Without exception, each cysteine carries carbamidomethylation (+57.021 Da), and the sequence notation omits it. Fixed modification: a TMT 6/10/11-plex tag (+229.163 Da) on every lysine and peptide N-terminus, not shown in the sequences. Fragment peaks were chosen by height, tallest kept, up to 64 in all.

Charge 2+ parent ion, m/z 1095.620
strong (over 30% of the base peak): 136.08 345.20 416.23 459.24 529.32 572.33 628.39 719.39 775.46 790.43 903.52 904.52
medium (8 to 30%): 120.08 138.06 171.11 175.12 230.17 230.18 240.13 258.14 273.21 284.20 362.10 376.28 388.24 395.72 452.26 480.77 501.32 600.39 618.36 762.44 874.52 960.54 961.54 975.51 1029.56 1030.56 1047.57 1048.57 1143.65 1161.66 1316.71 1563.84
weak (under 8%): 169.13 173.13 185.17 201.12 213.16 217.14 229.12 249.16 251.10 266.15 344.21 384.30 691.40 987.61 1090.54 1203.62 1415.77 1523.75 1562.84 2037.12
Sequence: DALVFVLIDEVESLTAAR
Estimated probability: 99%
Elemental formula: C96[13C]4H165N22[15N]O31 | Matched intensity: 40% | Bonds covered: 11 of 17 | Protein match: Pachytene checkpoint protein 2 homolog (TRIP13, Q15645) | Position in protein: 244-261 | Organism: Homo sapiens | Measured neutral mass: 2189.225 Da
Interpreted peaks: 120.08 (immonium F), 175.12 (y1), 230.17 (intact tag), 284.20 (ALV internal), 345.20 (b1), 388.24 (a2), 416.23 (b2), 501.32 (a3), 529.32 (b3), 600.39 (a4), 618.36 (y6), 628.39 (b4), 775.46 (b5), 874.52 (b6), 975.51 (y9), 987.61 (b7), 1090.54 (y10), 1203.62 (y11), 1316.71 (y12), 1415.77 (y13), 1562.84 (y14), 1563.84 (y14+i)

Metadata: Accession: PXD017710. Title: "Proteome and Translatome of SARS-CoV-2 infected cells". The biological source of the sample is Homo sapiens. Conditions of this sample: run type: fraction series; material: cells; fraction: 5. The protease used was trypsin. Peptides were fragmented with HCD and the spectra were recorded on Q Exactive HF.